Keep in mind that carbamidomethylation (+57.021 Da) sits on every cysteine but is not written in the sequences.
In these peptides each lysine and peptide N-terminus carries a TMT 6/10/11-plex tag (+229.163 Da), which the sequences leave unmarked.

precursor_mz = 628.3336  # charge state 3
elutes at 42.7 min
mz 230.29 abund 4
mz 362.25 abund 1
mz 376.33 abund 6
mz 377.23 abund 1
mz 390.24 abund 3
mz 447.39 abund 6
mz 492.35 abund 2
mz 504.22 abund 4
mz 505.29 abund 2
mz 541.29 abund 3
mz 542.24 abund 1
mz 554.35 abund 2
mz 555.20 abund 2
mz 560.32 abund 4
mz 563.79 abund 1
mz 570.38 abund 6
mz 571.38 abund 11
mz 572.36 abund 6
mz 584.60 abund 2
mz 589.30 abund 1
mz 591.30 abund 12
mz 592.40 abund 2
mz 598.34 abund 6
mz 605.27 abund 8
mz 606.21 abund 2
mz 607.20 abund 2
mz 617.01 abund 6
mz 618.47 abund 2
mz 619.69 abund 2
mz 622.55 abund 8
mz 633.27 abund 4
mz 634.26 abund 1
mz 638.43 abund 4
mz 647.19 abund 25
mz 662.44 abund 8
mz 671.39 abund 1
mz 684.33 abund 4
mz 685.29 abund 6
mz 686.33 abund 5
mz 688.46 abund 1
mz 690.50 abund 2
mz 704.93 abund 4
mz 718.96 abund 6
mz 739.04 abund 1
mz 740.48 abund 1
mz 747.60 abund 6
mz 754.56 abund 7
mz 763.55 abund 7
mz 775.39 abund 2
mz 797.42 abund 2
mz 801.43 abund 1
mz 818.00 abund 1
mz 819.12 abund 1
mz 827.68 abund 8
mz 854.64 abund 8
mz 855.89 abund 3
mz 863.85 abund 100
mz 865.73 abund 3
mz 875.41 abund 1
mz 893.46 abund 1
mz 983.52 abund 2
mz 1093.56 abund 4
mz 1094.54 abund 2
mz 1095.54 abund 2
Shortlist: unknown

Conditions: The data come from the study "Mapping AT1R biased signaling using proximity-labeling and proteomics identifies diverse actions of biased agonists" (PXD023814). The sample is from Homo sapiens. Doxycycline-induced AT1R-APEX cells, biotin-phenol/H2O2 labeling, TCA precipitation, streptavidin enrichment, LysC/trypsin on-bead digestion, SL-TMT labeling and pooling, Sep-Pak C18; Orbitrap Fusion / Fusion Lumos LC-MS/MS. Recorded for this sample: material: cells (streptavidin-enriched proximity-labeled proteins); genotype: doxycycline-inducible AT1R-APEX overexpression; extract: biotin-streptavidin enrichment; method: TMT multiplexed labeling, Orbitrap. Proteins were proteolysed with trypsin. Note that fragmentation was by CID. Fragment tolerance: 0.5 m/z.